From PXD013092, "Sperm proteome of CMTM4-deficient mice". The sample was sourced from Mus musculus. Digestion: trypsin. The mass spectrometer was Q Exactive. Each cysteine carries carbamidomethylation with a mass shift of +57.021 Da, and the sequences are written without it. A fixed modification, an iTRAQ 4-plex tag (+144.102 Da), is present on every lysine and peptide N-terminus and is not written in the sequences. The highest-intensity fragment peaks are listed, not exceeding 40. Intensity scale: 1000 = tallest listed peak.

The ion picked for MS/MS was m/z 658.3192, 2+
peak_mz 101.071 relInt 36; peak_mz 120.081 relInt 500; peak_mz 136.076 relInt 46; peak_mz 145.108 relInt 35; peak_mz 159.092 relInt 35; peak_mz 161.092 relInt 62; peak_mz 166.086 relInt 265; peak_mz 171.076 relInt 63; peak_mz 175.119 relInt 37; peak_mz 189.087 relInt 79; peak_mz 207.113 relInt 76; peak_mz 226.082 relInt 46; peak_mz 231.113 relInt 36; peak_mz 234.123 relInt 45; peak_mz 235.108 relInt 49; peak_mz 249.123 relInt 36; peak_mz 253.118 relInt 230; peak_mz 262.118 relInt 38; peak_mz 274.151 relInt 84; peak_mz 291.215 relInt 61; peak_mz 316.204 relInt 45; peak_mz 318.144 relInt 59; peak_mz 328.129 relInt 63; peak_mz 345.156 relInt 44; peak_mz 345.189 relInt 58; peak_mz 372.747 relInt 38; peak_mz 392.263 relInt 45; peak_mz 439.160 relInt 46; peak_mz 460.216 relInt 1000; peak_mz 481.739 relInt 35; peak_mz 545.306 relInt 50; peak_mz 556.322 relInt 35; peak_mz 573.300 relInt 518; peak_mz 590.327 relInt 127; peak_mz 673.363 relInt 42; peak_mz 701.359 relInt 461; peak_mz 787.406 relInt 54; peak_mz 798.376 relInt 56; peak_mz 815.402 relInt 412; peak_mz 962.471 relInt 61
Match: EADIQNFTSF (99%)
Molecular formula: C56[13C]3H86N13[15N]O20
Calculated mass: 1314.6214 Da
Matched intensity: 84%
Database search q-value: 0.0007
From protein: Enoyl-CoA delta isomerase 1, mitochondrial (Eci1, P42125)
Residues: 258-267
Taxon: Mus musculus
Termini: one end was not made by the enzyme
Residues the ladder does not order: none
Fragment ions:
peak_mz 101.071 relInt 36 id Q immonium; peak_mz 120.081 relInt 500 id F immonium; peak_mz 136.076 relInt 46 id ?; peak_mz 145.108 relInt 35 id intact tag; peak_mz 159.092 relInt 35 id ?; peak_mz 161.092 relInt 62 id int. TS-CO; peak_mz 166.086 relInt 265 id y1; peak_mz 171.076 relInt 63 id int. TS-H2O; peak_mz 175.119 relInt 37 id ?; peak_mz 189.087 relInt 79 id int. TS; peak_mz 207.113 relInt 76 id ?; peak_mz 226.082 relInt 46 id ?; peak_mz 231.113 relInt 36 id int. FT-H2O; peak_mz 234.123 relInt 45 id int. NF-CO; peak_mz 235.108 relInt 49 id y2-H2O; peak_mz 249.123 relInt 36 id int. FT; peak_mz 253.118 relInt 230 id y2; peak_mz 262.118 relInt 38 id int. NF; peak_mz 274.151 relInt 84 id b1; peak_mz 291.215 relInt 61 id ?; peak_mz 316.204 relInt 45 id ?; peak_mz 318.144 relInt 59 id ?; peak_mz 328.129 relInt 63 id ?; peak_mz 345.156 relInt 44 id ?; peak_mz 345.189 relInt 58 id b2; peak_mz 372.747 relInt 38 id ?; peak_mz 392.263 relInt 45 id ?; peak_mz 439.160 relInt 46 id ?; peak_mz 460.216 relInt 1000 id b3; peak_mz 481.739 relInt 35 id ?; peak_mz 545.306 relInt 50 id a4; peak_mz 556.322 relInt 35 id ?; peak_mz 573.300 relInt 518 id b4; peak_mz 590.327 relInt 127 id ?; peak_mz 673.363 relInt 42 id a5; peak_mz 701.359 relInt 461 id b5; peak_mz 787.406 relInt 54 id a6; peak_mz 798.376 relInt 56 id b6-NH3; peak_mz 815.402 relInt 412 id b6; peak_mz 962.471 relInt 61 id b7